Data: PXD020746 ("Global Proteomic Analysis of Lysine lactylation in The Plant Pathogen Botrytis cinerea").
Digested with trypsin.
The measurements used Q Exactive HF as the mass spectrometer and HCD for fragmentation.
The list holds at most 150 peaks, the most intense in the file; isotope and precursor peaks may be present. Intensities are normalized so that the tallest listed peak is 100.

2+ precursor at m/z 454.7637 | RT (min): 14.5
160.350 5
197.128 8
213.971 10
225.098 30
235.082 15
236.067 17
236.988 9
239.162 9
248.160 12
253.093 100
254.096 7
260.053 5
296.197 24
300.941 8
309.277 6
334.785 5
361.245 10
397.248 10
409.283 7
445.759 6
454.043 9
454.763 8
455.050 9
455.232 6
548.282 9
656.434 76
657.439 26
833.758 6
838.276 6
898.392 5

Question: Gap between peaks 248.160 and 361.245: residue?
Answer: gap=113.085; residue=leucine or isoleucine (L/I); residue mass=113.084

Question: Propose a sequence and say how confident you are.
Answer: DHPVVITK (0.98)

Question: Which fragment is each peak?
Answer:
- y2, 248.160
- y3, 361.245
- y6, 656.434
- y7^2+, 397.248
- b2, 253.093
- b5, 548.282
- b2-18, 235.082
- a2, 225.098
- p-18^2+, 445.759
- p^2+, 454.763
- int(PV), 197.128
- int(PVV), 296.197
- int(PVVI), 409.283
- b2 isotope, 254.096
- y6 isotope, 657.439

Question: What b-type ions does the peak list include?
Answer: b2 and b5.